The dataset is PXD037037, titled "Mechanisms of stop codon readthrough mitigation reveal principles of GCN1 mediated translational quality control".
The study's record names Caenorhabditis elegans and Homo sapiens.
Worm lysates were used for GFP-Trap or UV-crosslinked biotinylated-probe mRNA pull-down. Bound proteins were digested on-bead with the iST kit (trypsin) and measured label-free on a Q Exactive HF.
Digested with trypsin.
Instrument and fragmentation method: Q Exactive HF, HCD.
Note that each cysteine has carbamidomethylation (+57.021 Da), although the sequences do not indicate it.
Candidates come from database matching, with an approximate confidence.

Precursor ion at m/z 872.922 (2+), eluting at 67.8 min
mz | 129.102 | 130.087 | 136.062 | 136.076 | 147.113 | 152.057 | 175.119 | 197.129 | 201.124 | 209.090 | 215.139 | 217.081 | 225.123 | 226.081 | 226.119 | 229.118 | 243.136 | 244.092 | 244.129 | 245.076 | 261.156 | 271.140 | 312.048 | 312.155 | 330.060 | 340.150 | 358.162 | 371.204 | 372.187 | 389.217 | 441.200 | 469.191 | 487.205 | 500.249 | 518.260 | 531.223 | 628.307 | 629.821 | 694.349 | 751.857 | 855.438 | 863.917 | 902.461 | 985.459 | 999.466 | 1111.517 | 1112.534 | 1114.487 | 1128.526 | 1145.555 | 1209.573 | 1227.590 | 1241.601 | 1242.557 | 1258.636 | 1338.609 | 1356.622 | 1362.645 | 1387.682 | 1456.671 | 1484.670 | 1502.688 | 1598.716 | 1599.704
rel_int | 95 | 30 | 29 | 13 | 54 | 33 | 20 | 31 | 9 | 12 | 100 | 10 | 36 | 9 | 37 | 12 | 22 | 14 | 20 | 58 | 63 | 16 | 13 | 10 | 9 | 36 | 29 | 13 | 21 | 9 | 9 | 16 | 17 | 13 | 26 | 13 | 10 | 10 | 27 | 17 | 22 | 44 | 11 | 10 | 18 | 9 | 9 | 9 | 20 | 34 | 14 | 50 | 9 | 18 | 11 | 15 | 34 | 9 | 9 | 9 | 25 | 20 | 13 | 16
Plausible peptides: {"ELDELNERLDEQNK": "99%"}
Bonds covered: 10 of 13; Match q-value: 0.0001; Species: Caenorhabditis elegans; Measured neutral mass: 1743.829 Da
Annotated peaks:
y1-H2O 129.102
y1-NH3 130.087
y1 147.113
internal LD-CO 201.124
a2 215.139
internal DE-CO 217.081
b2-H2O 225.123
internal NE-H2O 226.081
internal LD 229.118
b2 243.136
internal NE 244.092
y2-NH3 244.129
internal DE 245.076
y2 261.156
b3-H2O 340.150
b3 358.162
y3-H2O 371.204
y3-NH3 372.187
y3 389.217
b4-H2O 469.191
b4 487.205
b8^2 500.249
y4 518.260
y10^2 629.821
y11^2 694.349
y12^2 751.857
precursor-H2O^2 863.917
y7 902.461
b8 999.466
y9-NH3 1128.526
y9 1145.555
b10-H2O 1209.573
b10 1227.590
y10-NH3 1241.601
y10 1258.636
b11-H2O 1338.609
b11 1356.622
y11 1387.682
b12 1484.670
y12 1502.688
b13 1598.716